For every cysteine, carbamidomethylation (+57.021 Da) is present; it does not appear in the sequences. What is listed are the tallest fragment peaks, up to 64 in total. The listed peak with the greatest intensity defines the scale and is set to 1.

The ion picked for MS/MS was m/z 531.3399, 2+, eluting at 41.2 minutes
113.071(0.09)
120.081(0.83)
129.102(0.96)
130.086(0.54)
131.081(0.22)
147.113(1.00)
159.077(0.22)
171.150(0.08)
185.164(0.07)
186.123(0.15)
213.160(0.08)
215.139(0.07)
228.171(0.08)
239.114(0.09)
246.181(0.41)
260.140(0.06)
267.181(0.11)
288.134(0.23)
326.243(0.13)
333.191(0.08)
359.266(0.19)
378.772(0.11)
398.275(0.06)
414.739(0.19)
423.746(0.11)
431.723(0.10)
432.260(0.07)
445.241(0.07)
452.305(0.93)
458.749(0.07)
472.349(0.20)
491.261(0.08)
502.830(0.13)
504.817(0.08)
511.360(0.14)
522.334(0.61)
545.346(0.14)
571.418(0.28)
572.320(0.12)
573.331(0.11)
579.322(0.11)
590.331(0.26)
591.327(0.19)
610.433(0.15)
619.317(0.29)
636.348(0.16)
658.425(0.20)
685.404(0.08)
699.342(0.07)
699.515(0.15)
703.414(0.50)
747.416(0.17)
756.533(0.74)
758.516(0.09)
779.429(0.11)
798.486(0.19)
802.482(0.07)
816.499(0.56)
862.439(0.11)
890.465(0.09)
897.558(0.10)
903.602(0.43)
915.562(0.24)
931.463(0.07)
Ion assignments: 147.113 -> y1 +K, 246.181 -> y2 +V, 359.266 -> y3 +L, 472.349 -> y4 +I, 571.418 -> y5 +V, 699.515 -> y6 +K, 756.533 -> y7 +G, 378.772 -> y7^2, 903.602 -> y8 +F, 452.305 -> y8^2, 502.830 -> y9^2 +T, 159.077 -> b2 +GT, 491.261 -> b5 +FGK, 590.331 -> b6 +V, 703.414 -> b7 +I, 816.499 -> b8 +L, 915.562 -> b9 +V, 129.102 -> y1-H2O, 130.086 -> y1-NH3, 228.171 -> y2-H2O, 288.134 -> b3-H2O, 572.320 -> b6-H2O, 685.404 -> b7-H2O, 798.486 -> b8-H2O, 897.558 -> b9-H2O, 131.081 -> a2, 522.334 -> p-H2O^2, 185.164 -> int(VI-CO), 186.123 -> int(GK), 213.160 -> int(VI), 326.243 -> int(VIL), 333.191 -> int(FGK), 398.275 -> int(GKVI), 432.260 -> int(FGKV), 120.081 -> F immonium
Proposed peptide: GTFGKVILVK [almost certain, 99%]
Modified residues: none | Protein match: RAC-alpha serine/threonine-protein kinase (AKT1, P31749) | Protein positions: 159-168 | Taxon: Homo sapiens

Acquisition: The sample analysed here came from Homo sapiens. Digestion enzyme: trypsin. The method of fragmentation was HCD.